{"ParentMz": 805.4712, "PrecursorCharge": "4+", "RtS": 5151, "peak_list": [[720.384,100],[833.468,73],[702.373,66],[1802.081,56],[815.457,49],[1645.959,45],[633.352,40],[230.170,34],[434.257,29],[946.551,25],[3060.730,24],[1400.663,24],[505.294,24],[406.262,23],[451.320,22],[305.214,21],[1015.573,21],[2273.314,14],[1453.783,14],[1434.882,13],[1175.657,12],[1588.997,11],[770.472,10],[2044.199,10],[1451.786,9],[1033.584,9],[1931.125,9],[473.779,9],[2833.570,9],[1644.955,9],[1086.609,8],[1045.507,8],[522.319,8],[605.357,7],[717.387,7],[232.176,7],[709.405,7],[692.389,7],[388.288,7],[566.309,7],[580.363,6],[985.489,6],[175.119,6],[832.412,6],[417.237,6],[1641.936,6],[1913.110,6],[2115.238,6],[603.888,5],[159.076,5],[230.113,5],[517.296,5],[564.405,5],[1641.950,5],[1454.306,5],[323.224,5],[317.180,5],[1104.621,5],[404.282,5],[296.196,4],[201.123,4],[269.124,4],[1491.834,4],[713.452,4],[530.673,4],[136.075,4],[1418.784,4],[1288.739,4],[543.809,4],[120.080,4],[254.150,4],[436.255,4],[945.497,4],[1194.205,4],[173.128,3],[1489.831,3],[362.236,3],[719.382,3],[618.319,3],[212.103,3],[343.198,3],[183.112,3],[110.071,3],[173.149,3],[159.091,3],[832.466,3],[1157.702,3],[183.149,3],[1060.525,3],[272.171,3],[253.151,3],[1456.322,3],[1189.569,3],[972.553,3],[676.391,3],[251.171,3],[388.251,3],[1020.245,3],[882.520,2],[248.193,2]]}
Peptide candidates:
#1 [TMTpro]-EAQSLISAAIEP[Oxidation]DK[TMTpro]K[TMTpro]EEK[TMTpro] - 0.70
Measured neutral mass: 3217.856 Da
Ion assignments:
ion	m/z
int. SA	159.076
int. SL-CO	173.128
int. SL-H2O	183.112
int. SL	201.123
int. SAA-H2O	212.103
int. SAA	230.113
tag ion	305.214
int. ISAA	343.198
a1+	406.262
b1+	434.257
y1+	451.320
b2+	505.294
y2+	580.363
a3+	605.357
b3+	633.352
a4+	692.389
b4-H2O+	702.373
y3+	709.405
b4+	720.384
b5-H2O+	815.457
b5+	833.468
b6+	946.551
b7-H2O+	1015.573
b7+	1033.584
b8-H2O+	1086.609
b8+	1104.621
b9+	1175.657
b10+	1288.739
y7+	1802.081
y8-H2O+	1913.110
y8+	1931.125
y9+	2044.199
y10+	2115.238
y12+	2273.314

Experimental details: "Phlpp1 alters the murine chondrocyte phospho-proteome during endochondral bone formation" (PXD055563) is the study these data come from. Biological source: Mus musculus. Cell lysis in SDS/TEAB, S-trap trypsin digestion, TMTpro labelling, basic pH fractionation into 12 concatenated fractions; part analysed as total proteome, rest Fe-NTA phosphopeptide enriched; nanoLC C18 120 min gradient, Orbitrap Eclipse DDA. Sample conditions: material: chondrocytes; extract: total protein (unenriched); fraction: 05. Protein cleavage by trypsin.